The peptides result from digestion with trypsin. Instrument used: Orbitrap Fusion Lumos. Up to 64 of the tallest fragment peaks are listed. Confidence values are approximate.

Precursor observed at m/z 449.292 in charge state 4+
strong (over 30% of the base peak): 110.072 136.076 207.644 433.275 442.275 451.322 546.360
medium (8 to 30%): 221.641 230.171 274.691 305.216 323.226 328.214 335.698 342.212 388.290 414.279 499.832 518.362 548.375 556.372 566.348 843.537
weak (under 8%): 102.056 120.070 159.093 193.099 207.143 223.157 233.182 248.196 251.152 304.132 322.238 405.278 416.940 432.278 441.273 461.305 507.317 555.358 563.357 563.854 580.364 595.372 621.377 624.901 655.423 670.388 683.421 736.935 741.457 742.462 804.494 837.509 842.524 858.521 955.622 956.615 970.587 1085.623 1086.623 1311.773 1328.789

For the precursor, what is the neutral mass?
Applying (m/z − 1.00728) × 4 yields 1793.139 Da.

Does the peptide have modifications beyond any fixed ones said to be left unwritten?
Yes. The peptide carries the following: a TMTpro tag on the N-terminus, a TMTpro tag on K5 and a TMTpro tag on K7.

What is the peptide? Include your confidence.
[+304.2071]-QLHLK[+304.2071]DK[+304.2071]
Probability correct: 99%

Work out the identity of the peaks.
451.322 y1, 566.348 y2, 499.832 y3^2+, 556.372 y4^2+, 624.901 y5^2+, 416.940 y5^3+, 433.275 b1, 546.360 b2, 683.421 b3, 342.212 b3^2+, 405.278 a1, 518.362 a2, 655.423 a3, 110.072 imm. H, 305.216 intact tag

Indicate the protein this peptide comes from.
Reticulocalbin-2 (Rcn2, Q8BP92), residues 152 to 158.

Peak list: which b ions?
b1, b2 and b3.

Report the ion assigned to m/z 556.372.
The signal at m/z 556.372 is annotated y4^2+: the last 4 residues (LKDK), charge 2+.

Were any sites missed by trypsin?
After K5; 1 in total.